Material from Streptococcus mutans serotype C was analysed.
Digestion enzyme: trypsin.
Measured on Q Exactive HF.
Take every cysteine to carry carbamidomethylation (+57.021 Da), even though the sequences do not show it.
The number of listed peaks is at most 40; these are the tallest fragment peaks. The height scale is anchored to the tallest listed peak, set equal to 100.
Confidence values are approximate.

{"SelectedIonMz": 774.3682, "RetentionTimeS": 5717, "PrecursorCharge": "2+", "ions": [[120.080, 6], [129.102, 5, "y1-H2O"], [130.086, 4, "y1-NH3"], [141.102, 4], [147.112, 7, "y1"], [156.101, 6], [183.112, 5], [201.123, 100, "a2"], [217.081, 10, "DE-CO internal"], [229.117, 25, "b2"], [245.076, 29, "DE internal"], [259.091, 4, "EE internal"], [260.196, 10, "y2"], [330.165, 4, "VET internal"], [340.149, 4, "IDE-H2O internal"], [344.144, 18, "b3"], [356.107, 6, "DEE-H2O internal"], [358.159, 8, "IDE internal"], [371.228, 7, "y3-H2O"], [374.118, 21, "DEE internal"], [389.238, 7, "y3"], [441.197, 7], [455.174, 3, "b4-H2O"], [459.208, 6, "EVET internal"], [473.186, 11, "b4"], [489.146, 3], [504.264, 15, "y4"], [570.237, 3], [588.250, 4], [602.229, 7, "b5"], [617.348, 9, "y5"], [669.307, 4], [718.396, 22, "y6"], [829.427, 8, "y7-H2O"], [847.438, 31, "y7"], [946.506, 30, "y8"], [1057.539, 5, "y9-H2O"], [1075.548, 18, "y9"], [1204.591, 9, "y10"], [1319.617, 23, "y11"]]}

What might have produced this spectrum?
- DIDEEVETLDELK, confident

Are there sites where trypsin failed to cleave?
Zero missed sites.